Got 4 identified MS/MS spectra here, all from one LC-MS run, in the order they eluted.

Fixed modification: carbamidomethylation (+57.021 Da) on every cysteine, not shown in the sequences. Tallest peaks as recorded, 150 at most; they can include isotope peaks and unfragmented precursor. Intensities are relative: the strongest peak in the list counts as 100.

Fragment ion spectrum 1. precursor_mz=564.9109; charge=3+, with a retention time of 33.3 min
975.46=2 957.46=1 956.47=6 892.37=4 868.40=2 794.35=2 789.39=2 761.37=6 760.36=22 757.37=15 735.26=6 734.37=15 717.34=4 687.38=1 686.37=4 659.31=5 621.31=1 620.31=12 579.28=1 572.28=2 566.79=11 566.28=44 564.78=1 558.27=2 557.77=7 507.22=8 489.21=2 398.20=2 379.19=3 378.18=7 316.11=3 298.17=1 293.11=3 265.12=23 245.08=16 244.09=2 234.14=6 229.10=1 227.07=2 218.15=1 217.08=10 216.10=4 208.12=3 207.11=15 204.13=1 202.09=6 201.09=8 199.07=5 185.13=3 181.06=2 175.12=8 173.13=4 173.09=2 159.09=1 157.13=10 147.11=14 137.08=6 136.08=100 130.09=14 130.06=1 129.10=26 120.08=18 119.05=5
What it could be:
* YEDEAEAQHLECAK, firm, 99%
PTMs: only the fixed ones; Order taken from the database: Y1-E2, D3-E6, A7-Q8
Assigned peaks:
  129.10 y1-18
  130.09 y1-17
  136.08 Imm-Y
  137.08 Imm-Y M+1
  147.11 y1
  173.09 int(EA-28)
  201.09 int(EA)
  217.08 int(ED-28)
  218.15 y2
  227.07 int(ED-18)
  245.08 int(ED)
  265.12 a2
  293.11 b2
  316.11 int(DEA)
  378.18 y3
  379.19 y3 M+1
  489.21 y4-18
  507.22 y4
  620.31 y5
  621.31 y5 M+1
  757.37 y6
  868.40 y7-17
  956.47 y8

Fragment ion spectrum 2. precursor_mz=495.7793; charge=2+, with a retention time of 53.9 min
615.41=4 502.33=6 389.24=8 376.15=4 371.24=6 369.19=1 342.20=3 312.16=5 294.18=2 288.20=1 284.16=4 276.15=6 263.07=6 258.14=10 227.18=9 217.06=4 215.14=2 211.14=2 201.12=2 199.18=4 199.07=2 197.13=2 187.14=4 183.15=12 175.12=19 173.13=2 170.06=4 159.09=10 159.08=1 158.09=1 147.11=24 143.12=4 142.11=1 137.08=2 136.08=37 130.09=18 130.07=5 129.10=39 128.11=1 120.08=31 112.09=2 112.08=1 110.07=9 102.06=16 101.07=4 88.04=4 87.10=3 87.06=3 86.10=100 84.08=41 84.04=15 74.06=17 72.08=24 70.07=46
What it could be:
* M[Oxidation]DLLLLEK, firm, 99%
PTMs: oxidation on M1; Order taken from the database: M1-D2
Assigned peaks:
  84.04 Imm-E-18
  84.08 Imm-K-17
  86.10 Imm-L/I
  87.10 Imm-L/I M+1
  88.04 Imm-D
  102.06 Imm-E
  129.10 y1-18
  130.09 y1-17
  147.11 y1
  199.07 b2-64
  258.14 y2-18
  263.07 b2
  276.15 y2
  312.16 b3-64
  342.20 int(DLL)
  376.15 b3
  389.24 y3
  502.33 y4
  615.41 y5

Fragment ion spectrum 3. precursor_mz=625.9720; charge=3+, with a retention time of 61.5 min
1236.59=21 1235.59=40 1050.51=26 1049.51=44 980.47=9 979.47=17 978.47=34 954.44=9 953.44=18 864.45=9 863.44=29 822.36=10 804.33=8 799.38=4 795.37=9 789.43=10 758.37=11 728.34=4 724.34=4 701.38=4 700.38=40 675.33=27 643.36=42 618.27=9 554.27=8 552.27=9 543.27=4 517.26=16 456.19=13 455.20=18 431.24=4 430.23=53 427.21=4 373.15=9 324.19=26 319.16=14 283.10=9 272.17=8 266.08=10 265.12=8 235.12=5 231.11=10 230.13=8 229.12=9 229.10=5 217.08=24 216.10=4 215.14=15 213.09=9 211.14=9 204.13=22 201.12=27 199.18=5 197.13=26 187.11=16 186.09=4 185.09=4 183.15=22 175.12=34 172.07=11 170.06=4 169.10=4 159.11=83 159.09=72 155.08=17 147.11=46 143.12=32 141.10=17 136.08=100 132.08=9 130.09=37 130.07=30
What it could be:
* NGQDLIWADYGPHYVK, firm, 99%
PTMs: none; Order taken from the database: N1-G2, Q3-I6, P12-V15
Assigned peaks:
  130.09 y1-17
  136.08 Imm-Y
  147.11 y1
  159.09 Imm-W
  172.07 b2
  283.10 b3-17
  455.20 int(YGPH)
  643.36 y5
  700.38 y6
  701.38 y6 M+1
  863.44 y7
  864.45 y7 M+1
  978.47 y8
  979.47 y8 M+1
  980.47 y8 M+2
  1049.51 y9
  1050.51 y9 M+1
  1235.59 y10
  1236.59 y10 M+1

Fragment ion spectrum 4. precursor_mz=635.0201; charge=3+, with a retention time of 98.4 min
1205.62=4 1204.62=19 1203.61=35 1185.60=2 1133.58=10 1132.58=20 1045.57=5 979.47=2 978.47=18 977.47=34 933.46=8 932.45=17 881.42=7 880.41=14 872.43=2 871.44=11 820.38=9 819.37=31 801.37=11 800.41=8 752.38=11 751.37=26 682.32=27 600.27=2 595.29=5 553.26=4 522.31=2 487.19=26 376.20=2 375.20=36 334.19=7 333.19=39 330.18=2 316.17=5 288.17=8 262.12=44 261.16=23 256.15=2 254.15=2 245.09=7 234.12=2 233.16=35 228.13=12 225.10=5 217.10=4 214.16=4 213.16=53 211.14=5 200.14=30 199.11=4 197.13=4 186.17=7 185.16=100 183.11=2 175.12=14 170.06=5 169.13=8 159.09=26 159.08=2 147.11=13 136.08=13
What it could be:
* LVLFNIASLLHSFDWK, firm, 99%
PTMs: none; Order taken from the database: L1-V2, L3-I6, S8-L10, F13-D14
Assigned peaks:
  147.11 y1
  159.08 int(AS)
  159.09 Imm-W
  185.16 a2
  186.17 a2 M+1
  200.14 int(NI-28)
  213.16 b2
  214.16 b2 M+1
  225.10 int(HS)
  228.13 int(NI)
  233.16 int(LF-28)
  234.12 int(FN-28)
  261.16 int(LF)
  262.12 int(FN)
  316.17 y2-17
  333.19 y2
  334.19 y2 M+1
  375.20 int(LFN)
  376.20 int(LFN) M+1
  487.19 int(HSFD)
  595.29 y4
  682.32 y5
  801.37 y6-18
  819.37 y6
  820.38 y6 M+1
  1132.58 y9
  1133.58 y9 M+1
  1185.60 y10-18
  1203.61 y10
  1204.62 y10 M+1
  1205.62 y10 M+2

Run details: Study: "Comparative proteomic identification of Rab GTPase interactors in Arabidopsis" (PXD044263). Species sampled: Arabidopsis thaliana. Sample conditions: strain: Col-0; material: roots; treatment: naphthyl acetic acid; dose: 5 µM; time: 3 days after treatment (17 days growth); medium: 0.3x Murashige and Skoog, 1% sucrose, liquid; extract: anti-GFP co-immunoprecipitation of crosslinked microsomes. The peptides result from digestion with trypsin. The spectra were recorded on Q Exactive.